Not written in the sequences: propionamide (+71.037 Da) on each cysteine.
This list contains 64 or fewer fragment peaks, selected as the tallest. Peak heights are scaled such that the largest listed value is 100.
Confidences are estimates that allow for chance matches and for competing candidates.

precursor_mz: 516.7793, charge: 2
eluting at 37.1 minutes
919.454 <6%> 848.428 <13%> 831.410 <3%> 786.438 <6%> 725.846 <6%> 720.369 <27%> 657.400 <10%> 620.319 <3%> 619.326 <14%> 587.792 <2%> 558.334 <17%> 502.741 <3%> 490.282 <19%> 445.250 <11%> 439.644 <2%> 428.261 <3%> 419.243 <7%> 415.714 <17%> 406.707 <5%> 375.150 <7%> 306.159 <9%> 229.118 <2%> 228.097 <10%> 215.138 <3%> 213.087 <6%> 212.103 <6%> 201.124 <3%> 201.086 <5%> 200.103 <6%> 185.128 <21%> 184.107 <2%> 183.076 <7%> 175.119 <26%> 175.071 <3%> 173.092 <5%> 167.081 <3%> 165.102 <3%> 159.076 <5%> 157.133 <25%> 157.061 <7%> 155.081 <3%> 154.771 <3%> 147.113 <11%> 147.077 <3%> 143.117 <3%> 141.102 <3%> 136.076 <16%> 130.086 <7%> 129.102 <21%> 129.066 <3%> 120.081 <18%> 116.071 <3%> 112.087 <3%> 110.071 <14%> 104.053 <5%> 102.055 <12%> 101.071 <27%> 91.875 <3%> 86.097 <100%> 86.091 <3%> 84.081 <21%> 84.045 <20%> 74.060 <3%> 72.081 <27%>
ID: LAQTEALMR (99%)
Modifications: none | Elemental formula: C43H77N13O14S | Calculated mass: 1031.5434 Da | Precursor error: +0.7 ppm | Matched intensity: 57% | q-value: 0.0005 | Taxon: Homo sapiens | Precursor neutral mass: 1031.544 Da | Peptide ends: one end was not made by the enzyme
Ion assignments:
imm. T	74.060
imm. E-H2O	84.045
imm. L/I	86.097
imm. Q	101.071
imm. E	102.055
imm. M	104.053
imm. R-NH3	112.087
a2	157.133
internal-EA-CO	173.092
y1	175.119
internal-EA-H2O	183.076
b2	185.128
internal-AQ	200.103
internal-EA	201.086
y2	306.159
y7-H2O 2+	415.714
y3	419.243
y4	490.282
y5	619.326
y6	720.369
y7-NH3	831.410
y7	848.428
y8	919.454

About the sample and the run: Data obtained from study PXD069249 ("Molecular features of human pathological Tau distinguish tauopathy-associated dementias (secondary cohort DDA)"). Sampled organism(s): Homo sapiens. Sample details: material: brain tissue, Brodmann area 39; extract: sarkosyl-insoluble fraction; clinical group: progressive supranuclear palsy. Proteins were cut into peptides with trypsin. Instrument = Q Exactive HF; fragmentation = HCD.